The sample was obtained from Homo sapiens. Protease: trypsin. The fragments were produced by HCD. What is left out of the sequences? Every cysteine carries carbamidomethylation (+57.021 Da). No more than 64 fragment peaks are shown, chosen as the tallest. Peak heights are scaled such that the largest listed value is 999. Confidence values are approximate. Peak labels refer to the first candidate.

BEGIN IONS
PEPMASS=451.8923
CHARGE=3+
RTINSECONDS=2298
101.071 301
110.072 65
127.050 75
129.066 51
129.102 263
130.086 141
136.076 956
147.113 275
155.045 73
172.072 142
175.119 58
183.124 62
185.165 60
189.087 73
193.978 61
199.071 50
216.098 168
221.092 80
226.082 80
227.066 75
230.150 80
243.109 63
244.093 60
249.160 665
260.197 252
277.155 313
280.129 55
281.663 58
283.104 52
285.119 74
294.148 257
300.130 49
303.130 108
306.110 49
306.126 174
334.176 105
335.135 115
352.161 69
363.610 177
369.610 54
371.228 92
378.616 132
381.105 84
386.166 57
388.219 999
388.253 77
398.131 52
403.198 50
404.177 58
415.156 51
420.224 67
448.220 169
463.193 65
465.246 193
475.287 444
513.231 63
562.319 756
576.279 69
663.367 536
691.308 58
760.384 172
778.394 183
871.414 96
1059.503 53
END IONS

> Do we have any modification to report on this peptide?
Nope.

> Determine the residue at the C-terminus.
Lysine, symbol K.

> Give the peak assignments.
147.113: y1 +K
260.197: y2 +L
388.253: y3 +Q
475.287: y4 +S
562.319: y5 +S
281.663: y5^2
663.367: y6 +T
778.394: y7 +D
277.155: b2 +IY
334.176: b3 +G
448.220: b4 +N
576.279: b5 +Q
691.308: b6 +D
129.102: y1-H2O
130.086: y1-NH3
371.228: y3-NH3
760.384: y7-H2O
1059.503: y10-H2O
249.160: a2
420.224: a4
172.072: int GN
189.087: int TS
216.098: int SQ
221.092: int YG
243.109: int NQ
244.093: int QD
285.119: int SSQ-H2O
300.130: int GNQ
303.130: int SSQ
335.135: int YGN
404.177: int TSSQ
415.156: int GNQD
463.193: int YGNQ
101.071: immonium Q
136.076: immonium Y

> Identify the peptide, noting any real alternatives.
#1 IYGNQDTSSQLK (0.99)